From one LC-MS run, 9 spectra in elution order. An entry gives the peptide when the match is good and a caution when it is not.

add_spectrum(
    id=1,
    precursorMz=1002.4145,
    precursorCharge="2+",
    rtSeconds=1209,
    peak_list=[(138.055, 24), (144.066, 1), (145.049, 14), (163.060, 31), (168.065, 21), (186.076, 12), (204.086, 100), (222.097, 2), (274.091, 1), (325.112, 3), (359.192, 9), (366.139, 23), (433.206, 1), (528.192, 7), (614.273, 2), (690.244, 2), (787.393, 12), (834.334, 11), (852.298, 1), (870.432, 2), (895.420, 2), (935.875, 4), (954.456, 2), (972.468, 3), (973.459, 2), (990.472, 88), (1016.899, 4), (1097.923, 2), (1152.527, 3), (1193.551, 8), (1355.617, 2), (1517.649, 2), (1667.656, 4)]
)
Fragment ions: nothing assigned
Best match: none found

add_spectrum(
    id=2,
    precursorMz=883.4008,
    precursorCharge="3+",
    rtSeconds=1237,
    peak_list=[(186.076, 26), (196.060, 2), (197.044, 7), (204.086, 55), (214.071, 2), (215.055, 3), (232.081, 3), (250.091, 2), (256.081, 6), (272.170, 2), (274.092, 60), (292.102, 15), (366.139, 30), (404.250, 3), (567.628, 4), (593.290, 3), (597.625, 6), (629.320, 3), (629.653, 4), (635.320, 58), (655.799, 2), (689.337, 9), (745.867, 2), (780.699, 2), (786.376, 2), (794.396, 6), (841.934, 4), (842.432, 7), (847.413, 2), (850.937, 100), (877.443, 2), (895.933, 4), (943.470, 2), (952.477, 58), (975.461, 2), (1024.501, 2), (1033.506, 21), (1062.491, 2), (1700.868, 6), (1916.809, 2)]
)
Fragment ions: nothing assigned
Best match: no peptide assigned

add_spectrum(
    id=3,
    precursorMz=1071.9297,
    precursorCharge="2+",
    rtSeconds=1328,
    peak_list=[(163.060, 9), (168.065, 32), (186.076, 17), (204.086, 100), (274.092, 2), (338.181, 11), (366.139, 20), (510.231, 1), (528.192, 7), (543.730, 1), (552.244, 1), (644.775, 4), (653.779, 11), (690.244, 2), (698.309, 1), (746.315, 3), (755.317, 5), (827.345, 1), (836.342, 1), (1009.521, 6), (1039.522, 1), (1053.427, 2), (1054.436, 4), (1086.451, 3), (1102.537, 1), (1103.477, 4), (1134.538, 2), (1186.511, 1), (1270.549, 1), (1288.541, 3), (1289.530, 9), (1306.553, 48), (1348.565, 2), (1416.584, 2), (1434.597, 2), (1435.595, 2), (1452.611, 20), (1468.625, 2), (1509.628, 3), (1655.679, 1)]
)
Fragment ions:
  168.065 ox HexNAc-2H2O
  186.076 ox HexNAc-H2O
  204.086 ox HexNAc
  338.181 y2
  366.139 ox HexHexNAc
  510.231 y4
  528.192 ox Hex2HexNAc
  552.244 Y0^2
  653.779 Y1^2
  698.309 y6
  755.317 Y2^2
  836.342 Y3^2
  1103.477 Y0
  1306.553 Y1
  1452.611 Y1+Fuc
  1509.628 Y2
  1655.679 Y2+Fuc
Best match: QYN(HexNAc2Hex3Fuc1)STGDYR selected as M+1
Conf.: 90%
Alternative assignments: none found
PTMs: an N-glycan of composition HexNAc2Hex3Fuc1 on N3
Share of listed intensity explained: 81%
Bond coverage: 3 of 8
From protein: Tetraspanin-6 (TSPAN6, O43657)

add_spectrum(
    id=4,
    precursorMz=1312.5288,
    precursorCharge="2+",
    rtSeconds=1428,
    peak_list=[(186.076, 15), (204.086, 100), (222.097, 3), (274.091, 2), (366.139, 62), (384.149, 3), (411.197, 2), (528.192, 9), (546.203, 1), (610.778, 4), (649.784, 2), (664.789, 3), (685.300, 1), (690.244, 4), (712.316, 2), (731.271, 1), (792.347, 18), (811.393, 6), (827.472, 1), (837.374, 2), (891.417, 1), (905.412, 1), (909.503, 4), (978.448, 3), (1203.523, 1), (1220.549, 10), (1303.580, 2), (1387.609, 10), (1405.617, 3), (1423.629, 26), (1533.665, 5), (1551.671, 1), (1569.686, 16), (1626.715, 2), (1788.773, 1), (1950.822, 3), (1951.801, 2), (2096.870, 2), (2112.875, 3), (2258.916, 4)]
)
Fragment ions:
  186.076 ox HexNAc-H2O
  204.086 ox HexNAc
  366.139 ox HexHexNAc
  411.197 b4-H2O
  528.192 ox Hex2HexNAc
  610.778 Y0^2
  712.316 Y1^2
  792.347 y6
  891.417 y7
  978.448 y8
  1220.549 Y0
  1423.629 Y1
  1569.686 Y1+Fuc
  1626.715 Y2
  1788.773 Y3
  1950.822 Y4
  2112.875 Y5
Best match: N(HexNAc3Hex4Fuc1)QSVPLSC(cam)C(cam)R
Conf.: 90%
Alternative assignments: none found
PTMs: an N-glycan of composition HexNAc3Hex4Fuc1 on N1, carbamidomethylation on C8 and carbamidomethylation on C9
Share of listed intensity explained: 81%
Bond coverage: 3 of 9
From protein: Tetraspanin-3 (TSPAN3, O60637)

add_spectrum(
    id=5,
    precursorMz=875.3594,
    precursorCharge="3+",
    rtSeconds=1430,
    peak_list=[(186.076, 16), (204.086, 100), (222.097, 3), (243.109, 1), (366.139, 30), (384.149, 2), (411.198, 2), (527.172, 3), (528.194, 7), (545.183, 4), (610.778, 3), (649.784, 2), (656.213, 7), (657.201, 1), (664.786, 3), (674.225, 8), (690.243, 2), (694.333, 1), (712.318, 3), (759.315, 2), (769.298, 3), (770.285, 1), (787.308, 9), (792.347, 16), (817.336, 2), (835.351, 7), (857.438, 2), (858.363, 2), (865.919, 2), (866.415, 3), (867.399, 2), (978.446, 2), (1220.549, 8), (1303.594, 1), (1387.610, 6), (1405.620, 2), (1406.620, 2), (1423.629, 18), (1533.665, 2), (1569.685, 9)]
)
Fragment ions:
  186.076 ox HexNAc-H2O
  204.086 ox HexNAc
  243.109 b2
  366.139 ox HexHexNAc
  411.198 b4-H2O
  528.194 ox Hex2HexNAc
  610.778 Y0^2
  712.318 Y1^2
  792.347 y6
  978.446 y8
  1220.549 Y0
  1423.629 Y1
  1569.685 Y1+Fuc
Best match: N(HexNAc3Hex4Fuc1)QSVPLSC(cam)C(cam)R
Conf.: 90%
Alternative assignments: none found
PTMs: an N-glycan of composition HexNAc3Hex4Fuc1 on N1, carbamidomethylation on C8 and carbamidomethylation on C9
Share of listed intensity explained: 72%
Bond coverage: 2 of 9
From protein: Tetraspanin-3 (TSPAN3, O60637)

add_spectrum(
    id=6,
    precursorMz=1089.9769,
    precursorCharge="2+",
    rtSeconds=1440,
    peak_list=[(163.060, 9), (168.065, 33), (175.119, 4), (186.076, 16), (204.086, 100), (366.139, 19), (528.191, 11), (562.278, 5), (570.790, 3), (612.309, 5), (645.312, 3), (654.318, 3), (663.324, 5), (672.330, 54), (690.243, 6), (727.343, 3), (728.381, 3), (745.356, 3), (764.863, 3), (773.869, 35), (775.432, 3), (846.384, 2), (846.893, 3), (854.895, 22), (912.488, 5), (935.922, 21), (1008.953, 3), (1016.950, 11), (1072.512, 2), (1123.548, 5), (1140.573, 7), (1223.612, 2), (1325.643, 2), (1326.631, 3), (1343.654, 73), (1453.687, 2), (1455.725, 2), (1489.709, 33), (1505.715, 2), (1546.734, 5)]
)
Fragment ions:
  168.065 ox HexNAc-2H2O
  175.119 y1
  186.076 ox HexNAc-H2O
  204.086 ox HexNAc
  366.139 ox HexHexNAc
  528.191 ox Hex2HexNAc
  570.790 Y0^2
  672.330 Y1^2
  745.356 Y1+Fuc^2
  773.869 Y2^2
  775.432 y7
  846.893 Y2+Fuc^2
  854.895 Y3^2
  912.488 y8
  935.922 Y4^2
  1016.950 Y5^2
  1140.573 Y0
  1343.654 Y1
  1489.709 Y1+Fuc
  1546.734 Y2
Best match: NN(HexNAc2Hex3Fuc1)HTASILDR
Conf.: 90%
Alternative assignments: none found
PTMs: an N-glycan of composition HexNAc2Hex3Fuc1 on N2
Share of listed intensity explained: 87%
Bond coverage: 3 of 9
From protein: CD63 antigen (CD63, P08962)

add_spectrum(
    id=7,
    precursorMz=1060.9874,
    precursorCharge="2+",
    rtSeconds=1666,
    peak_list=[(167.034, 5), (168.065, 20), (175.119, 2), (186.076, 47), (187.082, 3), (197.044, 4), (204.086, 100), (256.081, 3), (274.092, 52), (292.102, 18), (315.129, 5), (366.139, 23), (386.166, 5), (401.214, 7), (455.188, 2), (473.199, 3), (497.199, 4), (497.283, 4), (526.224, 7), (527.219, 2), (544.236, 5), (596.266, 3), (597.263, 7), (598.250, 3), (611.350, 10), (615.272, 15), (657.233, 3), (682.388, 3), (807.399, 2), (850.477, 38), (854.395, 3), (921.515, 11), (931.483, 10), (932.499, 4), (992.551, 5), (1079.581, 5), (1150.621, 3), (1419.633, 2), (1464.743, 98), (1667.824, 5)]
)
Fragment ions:
  168.065 ox HexNAc-2H2O
  175.119 y1
  186.076 ox HexNAc-H2O
  187.082 ox HexNAc-H2O isotope
  204.086 ox HexNAc
  274.092 ox NeuAc-H2O
  292.102 ox NeuAc
  315.129 b3
  366.139 ox HexHexNAc
  386.166 b4
  401.214 y3
  455.188 b5-H2O
  473.199 b5
  526.224 b6-H2O
  544.236 b6
  597.263 b7-H2O
  598.250 b7-NH3
  611.350 y5
  615.272 b7
  657.233 ox HexHexNAcNeuAc
  682.388 y6
  850.477 y8
  854.395 b10
  921.515 y9
  992.551 y10
  1079.581 y11
  1150.621 y12
  1464.743 Y0
  1667.824 Y1
Best match: DAQAS(O-HexNAc1Hex1NeuAc1)AAPAAPLPER
Conf.: 90%
Alternative assignments: none found
PTMs: O-linked sugar of composition HexNAc1Hex1NeuAc1 on S5
Share of listed intensity explained: 92%
Bond coverage: 9 of 14
From protein: Equilibrative nucleoside transporter 1 (SLC29A1, Q99808)

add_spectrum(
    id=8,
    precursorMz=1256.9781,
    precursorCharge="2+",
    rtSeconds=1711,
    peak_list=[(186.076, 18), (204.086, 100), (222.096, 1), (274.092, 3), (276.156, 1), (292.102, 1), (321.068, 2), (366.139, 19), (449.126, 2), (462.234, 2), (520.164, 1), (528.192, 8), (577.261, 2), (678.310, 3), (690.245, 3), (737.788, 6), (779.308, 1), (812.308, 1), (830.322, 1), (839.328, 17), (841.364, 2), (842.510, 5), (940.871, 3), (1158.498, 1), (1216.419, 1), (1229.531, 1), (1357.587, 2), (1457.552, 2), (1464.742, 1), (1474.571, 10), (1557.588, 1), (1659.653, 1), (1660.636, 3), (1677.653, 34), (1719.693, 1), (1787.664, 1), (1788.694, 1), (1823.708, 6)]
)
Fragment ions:
  186.076 ox HexNAc-H2O
  204.086 ox HexNAc
  276.156 y2
  321.068 b2
  366.139 ox HexHexNAc
  449.126 b4
  462.234 y3
  520.164 b5
  528.192 ox Hex2HexNAc
  577.261 y4
  678.310 y5
  737.788 Y0^2
  839.328 Y1^2
  841.364 y6
  940.871 Y2^2
  1474.571 Y0
  1677.653 Y1
  1823.708 Y1+Fuc
Best match: C(cam)C(cam)GAANYTDWEK carrying about 1038 Da of N-glycan of unsettled composition
Conf.: 90%
Alternative assignments: none found

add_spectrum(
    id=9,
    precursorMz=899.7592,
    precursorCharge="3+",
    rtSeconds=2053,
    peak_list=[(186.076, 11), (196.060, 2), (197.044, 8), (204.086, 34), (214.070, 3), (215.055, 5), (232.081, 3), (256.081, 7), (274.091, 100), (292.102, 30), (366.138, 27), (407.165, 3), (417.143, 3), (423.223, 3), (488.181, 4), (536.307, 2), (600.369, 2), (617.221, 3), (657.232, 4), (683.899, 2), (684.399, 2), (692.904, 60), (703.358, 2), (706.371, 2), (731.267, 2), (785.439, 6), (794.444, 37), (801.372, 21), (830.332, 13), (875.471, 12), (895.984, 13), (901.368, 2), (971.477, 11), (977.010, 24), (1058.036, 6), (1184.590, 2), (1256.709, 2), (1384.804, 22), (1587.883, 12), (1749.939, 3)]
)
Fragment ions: nothing assigned
Best match: none found

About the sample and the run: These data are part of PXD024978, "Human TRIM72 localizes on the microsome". The sample is from Homo sapiens. Digest: trypsin. MS instrument: Q Exactive | fragmentation: HCD.